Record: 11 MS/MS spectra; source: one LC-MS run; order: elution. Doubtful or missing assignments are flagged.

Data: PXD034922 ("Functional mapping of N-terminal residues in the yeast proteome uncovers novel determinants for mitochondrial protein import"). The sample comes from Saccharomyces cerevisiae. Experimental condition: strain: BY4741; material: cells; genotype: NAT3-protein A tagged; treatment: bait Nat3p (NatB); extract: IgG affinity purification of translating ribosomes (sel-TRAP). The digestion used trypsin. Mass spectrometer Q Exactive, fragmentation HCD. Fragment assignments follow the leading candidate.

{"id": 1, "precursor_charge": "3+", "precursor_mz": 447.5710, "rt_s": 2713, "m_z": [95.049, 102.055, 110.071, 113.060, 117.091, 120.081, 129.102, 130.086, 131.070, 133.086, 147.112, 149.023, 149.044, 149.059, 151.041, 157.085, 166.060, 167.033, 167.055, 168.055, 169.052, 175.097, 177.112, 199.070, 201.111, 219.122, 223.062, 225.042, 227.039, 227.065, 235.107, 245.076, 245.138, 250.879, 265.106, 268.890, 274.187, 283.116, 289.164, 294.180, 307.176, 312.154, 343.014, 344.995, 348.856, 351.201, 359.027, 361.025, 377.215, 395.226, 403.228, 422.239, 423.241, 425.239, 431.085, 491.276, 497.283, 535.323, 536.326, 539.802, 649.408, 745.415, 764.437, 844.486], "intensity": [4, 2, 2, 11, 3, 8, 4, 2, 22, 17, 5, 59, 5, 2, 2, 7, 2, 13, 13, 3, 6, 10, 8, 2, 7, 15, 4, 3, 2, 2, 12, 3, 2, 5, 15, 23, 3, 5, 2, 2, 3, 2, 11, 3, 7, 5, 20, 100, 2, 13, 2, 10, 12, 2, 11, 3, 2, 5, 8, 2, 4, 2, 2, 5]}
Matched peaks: y2 +VR = 274.19, y3 +E = 403.23, y6 +QTL = 745.42, y7 +V = 844.49, y8²⁺ +H = 491.28, y9²⁺ +P = 539.80, a2 = 235.11, imm. E = 102.06, imm. H = 110.07, imm. F = 120.08
Potential peptides:
  DFPHVQTLEVR [probable, 90%]
Theoretical neutral mass: 1339.6884 Da
From protein: Trafficking protein particle complex II-specific subunit 130 (TRS130, Q03660)
Protein's organism: Saccharomyces cerevisiae

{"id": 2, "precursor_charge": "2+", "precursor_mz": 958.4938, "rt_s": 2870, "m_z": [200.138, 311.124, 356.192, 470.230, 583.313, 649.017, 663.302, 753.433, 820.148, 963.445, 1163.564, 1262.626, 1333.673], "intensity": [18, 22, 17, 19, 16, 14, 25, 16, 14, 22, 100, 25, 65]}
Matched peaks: y6 = 663.30, y9 +NSV = 963.45, y11 +SI = 1163.56, y12 +V = 1262.63, y13 +A = 1333.67, b3 +NLQ = 356.19, b4 +N = 470.23, b5 +L = 583.31, b7 +AV = 753.43, a2 = 200.14
Potential peptides:
  NLQNLAVSINSVNSNNSK [probable, 90%]
Theoretical neutral mass: 1914.9759 Da
From protein: ATP-dependent RNA helicase DBP6 (DBP6, P53734)
Protein's organism: Saccharomyces cerevisiae

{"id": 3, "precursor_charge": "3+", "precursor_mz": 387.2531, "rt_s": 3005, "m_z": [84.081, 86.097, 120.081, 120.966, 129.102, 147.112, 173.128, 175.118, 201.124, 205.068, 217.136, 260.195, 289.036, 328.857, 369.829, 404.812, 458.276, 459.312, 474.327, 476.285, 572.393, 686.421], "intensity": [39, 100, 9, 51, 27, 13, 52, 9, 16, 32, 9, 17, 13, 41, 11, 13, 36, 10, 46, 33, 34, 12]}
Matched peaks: y1 +K = 147.11, y2 +L = 260.20, y4 +LT = 474.33, b4 = 476.29, b6 +PL = 686.42, y1-H2O = 129.10, b4-H2O = 458.28, LS-CO internal = 173.13, LS internal = 201.12, imm. K-NH3 = 84.08, imm. L/I = 86.10, imm. F = 120.08
Potential peptides:
  KFLSPLLTLK [probable, 90%]
Theoretical neutral mass: 1158.7376 Da
From protein: Protein NNF2 (NNF2, P53253)
Protein's organism: Saccharomyces cerevisiae

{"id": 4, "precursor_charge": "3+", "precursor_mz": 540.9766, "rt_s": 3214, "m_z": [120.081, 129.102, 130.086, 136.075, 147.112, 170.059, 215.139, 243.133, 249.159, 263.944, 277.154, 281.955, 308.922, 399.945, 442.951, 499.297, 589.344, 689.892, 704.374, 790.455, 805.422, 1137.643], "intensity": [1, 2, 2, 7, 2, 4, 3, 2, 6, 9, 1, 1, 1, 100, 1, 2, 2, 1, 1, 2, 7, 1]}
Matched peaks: y4 = 499.30, y6 +YK = 790.46, y9 +SFL = 1137.64, y11²⁺ +LQ = 689.89, b2 +LE = 243.13, a2 = 215.14, imm. F = 120.08, imm. Y = 136.08
Potential peptides:
  LELQSFLYKPVQR [probable, 90%]
Theoretical neutral mass: 1619.9035 Da
From protein: Cell division control protein 24 (CDC24, P11433)
Protein's organism: Saccharomyces cerevisiae

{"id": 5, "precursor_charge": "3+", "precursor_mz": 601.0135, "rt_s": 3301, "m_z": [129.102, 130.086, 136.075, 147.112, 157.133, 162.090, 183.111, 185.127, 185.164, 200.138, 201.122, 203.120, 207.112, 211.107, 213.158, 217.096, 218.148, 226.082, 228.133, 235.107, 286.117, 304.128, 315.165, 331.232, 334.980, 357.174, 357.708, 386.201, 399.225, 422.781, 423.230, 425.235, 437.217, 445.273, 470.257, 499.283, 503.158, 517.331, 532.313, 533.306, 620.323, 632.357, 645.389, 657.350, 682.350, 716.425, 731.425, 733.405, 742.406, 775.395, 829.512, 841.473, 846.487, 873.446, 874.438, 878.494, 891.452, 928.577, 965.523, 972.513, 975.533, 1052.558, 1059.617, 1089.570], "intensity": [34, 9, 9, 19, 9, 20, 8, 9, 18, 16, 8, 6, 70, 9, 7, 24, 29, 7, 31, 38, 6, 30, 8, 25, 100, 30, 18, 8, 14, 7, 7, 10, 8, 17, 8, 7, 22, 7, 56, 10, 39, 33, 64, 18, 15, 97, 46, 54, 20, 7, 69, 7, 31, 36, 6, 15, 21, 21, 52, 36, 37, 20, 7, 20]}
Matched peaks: y1 +K = 147.11, y2 +A = 218.15, y3 +L = 331.23, y4 +N = 445.27, y6 +LS = 645.39, y7 +A = 716.43, y8 +L = 829.51, y9 +V = 928.58, y10 +M = 1059.62, b2²⁺ +KK = 129.10, b5²⁺ +ENE = 315.17, b6 +L = 742.41, b7 +M = 873.45, b8 +V = 972.51, y1-NH3 = 130.09, y2-H2O = 200.14, y2-NH3 = 201.12, NEL internal = 357.17, ALSN internal = 386.20
Potential peptides:
  KKENELMVLALSNLAK [confident, 99%]
Theoretical neutral mass: 1800.0179 Da
From protein: Ribosome assembly protein RRB1 (RRB1, Q04225)
Protein's organism: Saccharomyces cerevisiae

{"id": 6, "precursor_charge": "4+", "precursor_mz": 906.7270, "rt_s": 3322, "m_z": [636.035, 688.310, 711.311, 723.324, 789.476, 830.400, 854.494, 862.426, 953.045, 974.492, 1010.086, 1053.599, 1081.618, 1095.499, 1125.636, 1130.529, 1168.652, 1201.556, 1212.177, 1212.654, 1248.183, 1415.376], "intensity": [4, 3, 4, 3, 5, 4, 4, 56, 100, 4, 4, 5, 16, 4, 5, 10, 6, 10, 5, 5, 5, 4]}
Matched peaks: y14²⁺ = 789.48, y17²⁺ +PTE = 953.05, y20²⁺ +GSL = 1081.62, y22²⁺ +SS = 1168.65, y23²⁺ +S = 1212.18, b10 = 1130.53, b11 +A = 1201.56, b13²⁺ +SS = 688.31, b14-NH3²⁺ = 723.32
Potential peptides:
  YSNSNVHNTLASSSGSLPTESALLLQQRPPSVLR [possible, 60%]

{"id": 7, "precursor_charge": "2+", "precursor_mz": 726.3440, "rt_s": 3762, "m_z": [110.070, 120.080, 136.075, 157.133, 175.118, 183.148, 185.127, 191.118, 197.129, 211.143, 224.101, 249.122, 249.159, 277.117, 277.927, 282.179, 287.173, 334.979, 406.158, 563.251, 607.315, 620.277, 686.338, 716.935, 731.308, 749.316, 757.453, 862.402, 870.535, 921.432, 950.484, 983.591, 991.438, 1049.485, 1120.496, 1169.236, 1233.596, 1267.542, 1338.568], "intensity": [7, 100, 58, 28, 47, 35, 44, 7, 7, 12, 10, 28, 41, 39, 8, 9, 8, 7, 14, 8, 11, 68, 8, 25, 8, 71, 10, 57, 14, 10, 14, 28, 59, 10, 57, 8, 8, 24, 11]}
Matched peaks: y1 +R = 175.12, y4 +SWD = 563.25, y5 +G = 620.28, y6 +E = 749.32, y7 +L = 862.40, y8 +E = 991.44, y9 +E = 1120.50, y10 +F = 1267.54, y11 +A = 1338.57, b2 +LA = 185.13, y6-H2O = 731.31, a2 = 157.13, FE-CO internal = 249.12, FE internal = 277.12, FEE internal = 406.16, imm. F = 120.08
Potential peptides:
  LAFEELEGSWDR [confident, 99%]
Theoretical neutral mass: 1450.6729 Da
From protein: Pre-mRNA-splicing factor 8 (PRP8, P33334)
Protein's organism: Saccharomyces cerevisiae

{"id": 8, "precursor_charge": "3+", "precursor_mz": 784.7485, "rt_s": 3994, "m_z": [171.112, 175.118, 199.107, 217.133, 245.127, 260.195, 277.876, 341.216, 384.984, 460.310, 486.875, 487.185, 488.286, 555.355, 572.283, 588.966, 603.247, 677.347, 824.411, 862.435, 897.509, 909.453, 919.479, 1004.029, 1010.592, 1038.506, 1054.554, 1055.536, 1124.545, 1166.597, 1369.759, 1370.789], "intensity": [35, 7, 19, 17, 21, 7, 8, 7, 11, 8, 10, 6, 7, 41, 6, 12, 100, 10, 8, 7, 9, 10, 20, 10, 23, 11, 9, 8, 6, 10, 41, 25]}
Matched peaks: y2 +IK = 260.20, y4 +SL = 460.31, y8 = 909.45, y9 +E = 1038.51, y10 +K = 1166.60, y15²⁺ = 862.44, y18²⁺ +GIL = 1004.03, y19²⁺ +T = 1054.55, b2 +FP = 245.13, a2 = 217.13
Potential peptides:
  FPTGILELESVKENYGDSLIK [probable, 90%]
Theoretical neutral mass: 2351.2260 Da
From protein: Uncharacterized protein YCR016W (YCR016W, P25617)
Protein's organism: Saccharomyces cerevisiae

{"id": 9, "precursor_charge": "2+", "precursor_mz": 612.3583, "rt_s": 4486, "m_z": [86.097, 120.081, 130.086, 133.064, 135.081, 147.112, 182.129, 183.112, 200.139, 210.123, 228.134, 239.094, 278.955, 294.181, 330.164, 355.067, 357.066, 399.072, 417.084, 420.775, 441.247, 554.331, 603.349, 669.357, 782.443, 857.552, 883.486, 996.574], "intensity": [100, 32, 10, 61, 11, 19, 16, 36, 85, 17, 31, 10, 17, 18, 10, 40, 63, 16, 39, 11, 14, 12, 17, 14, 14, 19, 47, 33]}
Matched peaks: y1 +K = 147.11, y2 +F = 294.18, y3 +F = 441.25, y4 +L = 554.33, y5 +D = 669.36, y6 +L = 782.44, y7 +T = 883.49, y8 +I = 996.57, b2 +QV = 228.13, y1-NH3 = 130.09, b2-H2O = 210.12, a2 = 200.14, precursor-H2O²⁺ = 603.35, TLD internal = 330.16, imm. L/I = 86.10, imm. F = 120.08
Potential peptides:
  QVITLDLFFK [confident, 99%]
Theoretical neutral mass: 1222.6962 Da
From protein: Nuclear cap-binding protein complex subunit 1 (STO1, P34160)
Protein's organism: Saccharomyces cerevisiae

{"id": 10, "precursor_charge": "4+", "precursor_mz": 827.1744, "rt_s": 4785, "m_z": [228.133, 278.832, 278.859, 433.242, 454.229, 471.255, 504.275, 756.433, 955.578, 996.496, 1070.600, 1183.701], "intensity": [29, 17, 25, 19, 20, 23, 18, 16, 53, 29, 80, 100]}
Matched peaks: y4 = 433.24, y5 +A = 504.28, y18²⁺ = 996.50, b2 +NI = 228.13
Potential peptides:
  NIINSNIGPMLFPPNHLDINVEDIMAAQSK [possible, 60%]

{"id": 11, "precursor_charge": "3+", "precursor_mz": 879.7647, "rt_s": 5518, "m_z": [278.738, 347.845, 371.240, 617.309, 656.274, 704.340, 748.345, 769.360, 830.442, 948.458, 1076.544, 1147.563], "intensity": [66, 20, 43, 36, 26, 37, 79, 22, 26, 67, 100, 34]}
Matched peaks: y3 +PVR = 371.24, y5 +MD = 617.31, y6 +M = 748.35, y8 +SI = 948.46, y9 +Q = 1076.54, y10 +A = 1147.56, b7-H2O = 704.34
Potential peptides:
  AMFSATIPSNVEEIAQSIMMDPVR [probable, 90%]
Theoretical neutral mass: 2636.2648 Da
From protein: ATP-dependent RNA helicase ROK1 (ROK1, P45818)
Protein's organism: Saccharomyces cerevisiae